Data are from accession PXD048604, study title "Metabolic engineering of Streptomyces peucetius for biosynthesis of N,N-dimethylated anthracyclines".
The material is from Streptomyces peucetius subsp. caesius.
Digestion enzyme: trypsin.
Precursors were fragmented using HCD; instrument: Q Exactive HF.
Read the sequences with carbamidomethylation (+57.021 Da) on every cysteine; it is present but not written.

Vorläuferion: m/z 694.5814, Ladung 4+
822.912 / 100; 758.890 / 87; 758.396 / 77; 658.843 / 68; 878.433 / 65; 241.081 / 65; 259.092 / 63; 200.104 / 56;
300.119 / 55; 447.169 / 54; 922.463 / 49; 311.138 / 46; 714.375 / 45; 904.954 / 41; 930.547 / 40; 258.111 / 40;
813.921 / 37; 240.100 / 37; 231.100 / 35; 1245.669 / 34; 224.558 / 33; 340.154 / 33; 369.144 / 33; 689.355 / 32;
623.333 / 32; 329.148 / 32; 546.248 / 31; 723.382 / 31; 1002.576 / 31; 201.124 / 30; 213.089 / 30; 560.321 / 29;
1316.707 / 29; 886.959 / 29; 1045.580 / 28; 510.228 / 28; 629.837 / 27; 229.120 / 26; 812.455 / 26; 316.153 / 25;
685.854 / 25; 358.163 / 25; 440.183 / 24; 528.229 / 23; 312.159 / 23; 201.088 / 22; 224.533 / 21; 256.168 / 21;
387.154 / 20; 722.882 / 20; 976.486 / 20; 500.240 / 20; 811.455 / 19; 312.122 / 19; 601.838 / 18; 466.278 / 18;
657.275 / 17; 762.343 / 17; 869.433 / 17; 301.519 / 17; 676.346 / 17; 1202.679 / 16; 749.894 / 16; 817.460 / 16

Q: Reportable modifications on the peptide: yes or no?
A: None to report.

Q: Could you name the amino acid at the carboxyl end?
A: K, lysine.

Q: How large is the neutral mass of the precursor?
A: 2774.296 Da, i.e. (m/z − 1.00728) × 4.

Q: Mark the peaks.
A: 560.321 = y4 | 689.355 = y5 +E | 817.460 = y6 +K | 930.547 = y7 +L | 1045.580 = y8 +D | 1245.669 = y10 +AE | 623.333 = y10(2+) | 1316.707 = y11 +A | 658.843 = y11(2+) | 722.882 = y12(2+) +Q | 758.396 = y13(2+) +A | 822.912 = y14(2+) +E | 886.959 = y15(2+) +Q | 922.463 = y16(2+) +A | 447.169 = b4 | 546.248 = b5 +V | 714.375 = y12-NH3(2+) | 749.894 = y13-NH3(2+) | 813.921 = y14-H2O(2+) | 878.433 = y15-NH3(2+) | 300.119 = b3-H2O | 528.229 = b5-H2O | 657.275 = b6-H2O | 311.138 = internal EQA-H2O | 329.148 = internal EQA | 340.154 = internal EEV-H2O | 358.163 = internal EEV | 369.144 = internal EEQ-H2O | 387.154 = internal EEQ | 723.382 = y12(2+) 13C

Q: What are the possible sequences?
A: STEEVEEQAQEAQAAEDLKERQEK
Estimated confidence: 0.99
Runners-up: n/a

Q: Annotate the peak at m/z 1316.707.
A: The signal at m/z 1316.707 corresponds to y11, namely the last 11 residues (AAEDLKERQEK), charge 1+.

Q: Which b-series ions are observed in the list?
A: b4 and b5.

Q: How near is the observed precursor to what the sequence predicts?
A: We calculate m/z 694.5783, so the error is +4.4 ppm.

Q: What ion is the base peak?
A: The peak at m/z 822.912 belongs to y14(2+), i.e. the last 14 residues (EAQAAEDLKERQEK), charge 2+.